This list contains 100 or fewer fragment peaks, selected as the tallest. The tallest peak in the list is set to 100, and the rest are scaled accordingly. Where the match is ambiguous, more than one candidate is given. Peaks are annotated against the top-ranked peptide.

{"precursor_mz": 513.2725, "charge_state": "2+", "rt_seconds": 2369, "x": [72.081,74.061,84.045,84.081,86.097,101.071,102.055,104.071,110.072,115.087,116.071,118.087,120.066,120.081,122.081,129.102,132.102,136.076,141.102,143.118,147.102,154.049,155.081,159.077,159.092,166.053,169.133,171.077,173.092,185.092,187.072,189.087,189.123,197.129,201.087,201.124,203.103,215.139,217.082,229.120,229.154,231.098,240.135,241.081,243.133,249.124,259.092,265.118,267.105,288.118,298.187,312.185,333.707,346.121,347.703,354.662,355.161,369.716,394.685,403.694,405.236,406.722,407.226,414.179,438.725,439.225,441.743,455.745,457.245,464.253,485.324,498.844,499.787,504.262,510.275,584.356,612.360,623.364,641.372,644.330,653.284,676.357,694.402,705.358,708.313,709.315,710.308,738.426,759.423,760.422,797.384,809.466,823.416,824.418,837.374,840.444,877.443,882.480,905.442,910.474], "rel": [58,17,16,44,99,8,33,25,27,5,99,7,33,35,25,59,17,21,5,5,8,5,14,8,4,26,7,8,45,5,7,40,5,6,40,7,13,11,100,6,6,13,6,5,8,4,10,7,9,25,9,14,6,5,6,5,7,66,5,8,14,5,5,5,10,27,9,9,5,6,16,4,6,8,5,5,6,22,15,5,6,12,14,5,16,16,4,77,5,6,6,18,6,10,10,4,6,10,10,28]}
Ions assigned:
116.071	y1 +P
229.154	y2 +L
584.356	y5 +QRA
641.372	y6 +G
738.426	y7 +P
369.716	y7++
809.466	y8 +A
405.236	y8++
217.082	b2 +SE
288.118	b3 +A
797.384	b8
910.474	b9 +L
455.745	b9++
355.161	b7-NH3++
189.087	a2
882.480	a9
504.262	precursor-H2O++
510.275	int. PGQRA
623.364	int. PGQRAL
84.045	E-H2O immonium
86.097	L/I immonium
101.071	Q immonium
102.055	E immonium
Ranked matches:
1. SEAPGQRALP	99%
Mods: none; Elemental formula: C43H72N14O15; Cleavages seen: 6 of 9; Organism: Homo sapiens; Observed mass: 1024.530 Da; Order not fixed by the main ion series: S1-E2, Q6-A8

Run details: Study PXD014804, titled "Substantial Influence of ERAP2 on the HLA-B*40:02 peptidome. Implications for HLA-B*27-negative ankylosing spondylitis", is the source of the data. Species sampled: Homo sapiens. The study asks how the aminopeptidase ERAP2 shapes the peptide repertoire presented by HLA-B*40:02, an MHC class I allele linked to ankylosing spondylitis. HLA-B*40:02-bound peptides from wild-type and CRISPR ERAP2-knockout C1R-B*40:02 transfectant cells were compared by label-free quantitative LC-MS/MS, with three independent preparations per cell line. The peptides were not produced by a protease digestion step. Acquisition: HCD on Q Exactive.